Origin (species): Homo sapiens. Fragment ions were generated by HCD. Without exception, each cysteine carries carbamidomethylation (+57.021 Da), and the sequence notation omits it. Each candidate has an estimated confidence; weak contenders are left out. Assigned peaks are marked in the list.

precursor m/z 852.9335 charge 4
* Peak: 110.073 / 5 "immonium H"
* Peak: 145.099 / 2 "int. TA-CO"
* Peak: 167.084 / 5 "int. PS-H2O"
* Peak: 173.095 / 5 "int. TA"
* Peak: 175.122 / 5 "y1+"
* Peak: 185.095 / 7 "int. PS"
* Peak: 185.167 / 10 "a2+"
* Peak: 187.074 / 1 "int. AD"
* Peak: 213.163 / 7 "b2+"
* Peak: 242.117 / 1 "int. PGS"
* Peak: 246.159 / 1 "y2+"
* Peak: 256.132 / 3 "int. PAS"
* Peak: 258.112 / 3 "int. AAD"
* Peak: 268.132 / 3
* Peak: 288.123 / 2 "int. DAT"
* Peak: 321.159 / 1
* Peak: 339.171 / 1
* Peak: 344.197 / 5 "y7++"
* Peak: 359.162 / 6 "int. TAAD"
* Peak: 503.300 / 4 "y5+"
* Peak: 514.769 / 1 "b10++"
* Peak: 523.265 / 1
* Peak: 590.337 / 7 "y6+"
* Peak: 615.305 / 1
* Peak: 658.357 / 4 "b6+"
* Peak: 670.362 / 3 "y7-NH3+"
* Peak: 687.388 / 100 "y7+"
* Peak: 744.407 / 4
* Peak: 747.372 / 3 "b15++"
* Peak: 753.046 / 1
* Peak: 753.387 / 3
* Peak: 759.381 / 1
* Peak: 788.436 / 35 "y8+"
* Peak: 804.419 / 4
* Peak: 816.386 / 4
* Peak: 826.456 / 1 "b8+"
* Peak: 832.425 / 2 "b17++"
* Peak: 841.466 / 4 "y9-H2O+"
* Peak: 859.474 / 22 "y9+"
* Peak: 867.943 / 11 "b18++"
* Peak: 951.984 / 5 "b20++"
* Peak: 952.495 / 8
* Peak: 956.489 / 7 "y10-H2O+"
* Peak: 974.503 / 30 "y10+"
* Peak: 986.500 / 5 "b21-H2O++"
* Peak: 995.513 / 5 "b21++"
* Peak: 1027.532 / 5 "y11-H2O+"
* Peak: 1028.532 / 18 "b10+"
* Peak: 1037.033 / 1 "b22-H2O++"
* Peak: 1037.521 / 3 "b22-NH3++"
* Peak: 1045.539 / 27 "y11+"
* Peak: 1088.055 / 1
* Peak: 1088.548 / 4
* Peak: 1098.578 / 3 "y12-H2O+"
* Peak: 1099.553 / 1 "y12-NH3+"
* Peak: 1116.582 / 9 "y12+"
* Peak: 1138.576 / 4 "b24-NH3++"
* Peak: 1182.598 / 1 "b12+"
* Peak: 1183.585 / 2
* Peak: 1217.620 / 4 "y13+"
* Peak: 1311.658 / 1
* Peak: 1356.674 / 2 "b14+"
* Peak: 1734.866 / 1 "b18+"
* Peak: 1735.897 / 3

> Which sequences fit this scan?
VLSDSRPAMAPGSSHLGAPASTTTAADATPSGSLAR
Match probability: 0.99
Runners-up: none found

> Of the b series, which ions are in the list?
b2, b6, b8, b10, b12, b14, b15, b17, b18, b20 and b21.

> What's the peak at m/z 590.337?
Identity of m/z 590.337: y6+ - the last 6 residues (SGSLAR), charge 1+.

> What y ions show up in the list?
y1, y2, y5, y6, y7, y8, y9, y10, y11, y12 and y13.

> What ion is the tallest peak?
m/z 687.388 represents y7+, namely the last 7 residues (PSGSLAR), charge 1+.